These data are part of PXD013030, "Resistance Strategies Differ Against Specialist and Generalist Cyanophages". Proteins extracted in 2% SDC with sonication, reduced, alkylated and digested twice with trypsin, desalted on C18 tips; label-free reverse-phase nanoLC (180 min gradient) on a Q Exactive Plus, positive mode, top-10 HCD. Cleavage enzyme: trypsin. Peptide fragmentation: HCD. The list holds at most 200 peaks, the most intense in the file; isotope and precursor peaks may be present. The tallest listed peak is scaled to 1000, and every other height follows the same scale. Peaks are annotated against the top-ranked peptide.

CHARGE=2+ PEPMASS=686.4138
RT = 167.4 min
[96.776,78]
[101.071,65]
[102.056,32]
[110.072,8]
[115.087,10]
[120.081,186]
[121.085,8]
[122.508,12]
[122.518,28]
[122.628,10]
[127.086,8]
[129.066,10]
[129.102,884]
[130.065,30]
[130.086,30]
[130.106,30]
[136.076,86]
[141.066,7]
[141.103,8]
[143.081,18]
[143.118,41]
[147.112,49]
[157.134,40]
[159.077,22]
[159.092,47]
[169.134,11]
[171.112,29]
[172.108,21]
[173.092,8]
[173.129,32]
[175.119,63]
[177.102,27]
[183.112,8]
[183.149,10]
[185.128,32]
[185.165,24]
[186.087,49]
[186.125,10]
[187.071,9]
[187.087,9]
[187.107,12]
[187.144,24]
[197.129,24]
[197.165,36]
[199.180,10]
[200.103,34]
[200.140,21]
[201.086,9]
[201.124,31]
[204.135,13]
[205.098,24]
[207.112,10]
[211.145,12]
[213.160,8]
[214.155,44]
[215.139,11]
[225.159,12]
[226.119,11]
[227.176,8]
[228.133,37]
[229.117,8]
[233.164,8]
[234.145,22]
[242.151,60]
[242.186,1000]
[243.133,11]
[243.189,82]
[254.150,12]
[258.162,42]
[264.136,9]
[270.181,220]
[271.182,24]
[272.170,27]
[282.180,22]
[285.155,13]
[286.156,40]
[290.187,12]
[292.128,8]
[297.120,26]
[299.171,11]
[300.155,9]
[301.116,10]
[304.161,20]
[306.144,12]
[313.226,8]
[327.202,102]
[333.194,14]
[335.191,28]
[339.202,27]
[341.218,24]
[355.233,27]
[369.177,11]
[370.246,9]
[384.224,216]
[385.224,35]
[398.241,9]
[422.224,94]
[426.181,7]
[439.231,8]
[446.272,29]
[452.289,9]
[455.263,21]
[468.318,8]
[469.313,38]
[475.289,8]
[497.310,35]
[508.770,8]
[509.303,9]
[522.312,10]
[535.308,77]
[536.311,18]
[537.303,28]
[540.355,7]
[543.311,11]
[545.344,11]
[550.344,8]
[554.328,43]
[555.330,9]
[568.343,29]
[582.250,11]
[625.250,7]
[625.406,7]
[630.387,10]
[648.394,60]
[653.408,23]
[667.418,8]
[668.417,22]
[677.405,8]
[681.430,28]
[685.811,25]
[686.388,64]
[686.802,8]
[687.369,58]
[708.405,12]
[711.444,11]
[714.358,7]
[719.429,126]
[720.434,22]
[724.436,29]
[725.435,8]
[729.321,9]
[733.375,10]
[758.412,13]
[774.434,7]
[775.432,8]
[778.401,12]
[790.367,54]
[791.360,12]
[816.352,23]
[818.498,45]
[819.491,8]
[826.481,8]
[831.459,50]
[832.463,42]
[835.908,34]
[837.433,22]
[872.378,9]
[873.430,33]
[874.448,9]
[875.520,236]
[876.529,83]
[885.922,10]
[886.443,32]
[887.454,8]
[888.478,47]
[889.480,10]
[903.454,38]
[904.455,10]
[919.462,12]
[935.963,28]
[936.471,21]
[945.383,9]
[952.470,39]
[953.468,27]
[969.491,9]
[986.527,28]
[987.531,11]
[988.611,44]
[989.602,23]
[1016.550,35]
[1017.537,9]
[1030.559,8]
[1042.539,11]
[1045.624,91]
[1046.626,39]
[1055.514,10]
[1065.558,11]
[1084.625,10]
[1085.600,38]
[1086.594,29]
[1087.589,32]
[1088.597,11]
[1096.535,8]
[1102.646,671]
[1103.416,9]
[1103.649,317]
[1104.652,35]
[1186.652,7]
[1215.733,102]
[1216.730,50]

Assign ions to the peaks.
147.112 is y(1) +K; 234.145 is y(2) +S; 335.191 is y(3) +T; 422.224 is y(4) +S; 535.308 is y(5) +I; 648.394 is y(6) +I; 719.429 is y(7) +A; 818.498 is y(8) +V; 875.520 is y(9) +G; 988.611 is y(10) +L; 1045.624 is y(11) +G; 1102.646 is y(12) +G; 1215.733 is y(13) +L; 270.181 is b(2) +[Carbamidomethyl]-VL; 327.202 is b(3) +G; 384.224 is b(4) +G; 497.310 is b(5) +L; 554.328 is b(6) +G; 724.436 is b(8) +VA; 130.086 is y(1)-NH3; 630.387 is y(6)-H2O; 1084.625 is y(12)-H2O; 543.311 is y(12)-NH3++; 129.102 is a(1); 242.186 is a(2); 469.313 is a(5); 677.405 is precursor-H2O++; 143.118 is internal-LG-CO; 157.134 is internal-AI-CO; 171.112 is internal-LG; 173.129 is internal-IS-CO; 183.112 is internal-IS-H2O; 185.128 is internal-AI; 199.180 is internal-II-CO; 201.124 is internal-IS; 227.176 is internal-II; 228.133 is internal-LGG; 285.155 is internal-GGLG; 341.218 is internal-LGGL; 130.106 is a(1) iso1; 243.189 is a(2) iso1; 271.182 is b(2) iso1; 385.224 is b(4) iso1; 536.311 is y(5) iso1; 555.330 is b(6) iso1; 720.434 is y(7) iso1; 725.435 is b(8) iso1; 876.529 is y(9) iso1; 1046.626 is y(11) iso1; 1103.649 is y(12) iso1; 1104.652 is y(12) iso2; 1216.730 is y(13) iso1

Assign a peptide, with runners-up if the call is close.
[Carbamidomethyl]-VLGGLGVAIISTSK [fairly high]

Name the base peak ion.
m/z 242.186, ion a(2), the first 2 residues (VL), charge 1+, minus CO.

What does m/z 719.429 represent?
At m/z 719.429 the ion is y(7), which denotes the last 7 residues (AIISTSK), charge 1+.